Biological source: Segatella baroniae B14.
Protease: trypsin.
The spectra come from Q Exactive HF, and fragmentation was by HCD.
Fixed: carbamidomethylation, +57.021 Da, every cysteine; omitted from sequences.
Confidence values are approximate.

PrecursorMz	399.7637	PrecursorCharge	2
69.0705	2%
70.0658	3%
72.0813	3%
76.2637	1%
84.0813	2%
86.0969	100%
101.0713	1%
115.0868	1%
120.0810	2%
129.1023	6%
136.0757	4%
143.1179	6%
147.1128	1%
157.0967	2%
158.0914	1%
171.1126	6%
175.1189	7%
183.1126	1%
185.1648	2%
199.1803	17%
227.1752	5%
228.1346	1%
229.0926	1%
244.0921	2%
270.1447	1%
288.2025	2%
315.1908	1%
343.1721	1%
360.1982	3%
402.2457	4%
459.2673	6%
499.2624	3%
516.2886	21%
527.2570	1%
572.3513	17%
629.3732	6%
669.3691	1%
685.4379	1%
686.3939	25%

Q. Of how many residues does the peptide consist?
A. 7 residues long.

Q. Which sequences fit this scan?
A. LILVQGR
Chance of being right: 0.99

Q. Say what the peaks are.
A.
mz,ion
72.0813,V immonium
86.0969,L/I immonium
101.0713,Q immonium
158.0914,y1-NH3
175.1189,y1
199.1803,a2
227.1752,b2
228.1346,int VQ
343.1721,y3-NH3
360.1982,y3
459.2673,y4
572.3513,y5
685.4379,y6
Probable co-eluting peptide: LGINNLR/2 at m/z 400.24, with b2 171.1126, y2 288.2025, y3 402.2457, y4 516.2886, y5 629.3732, y6 686.3939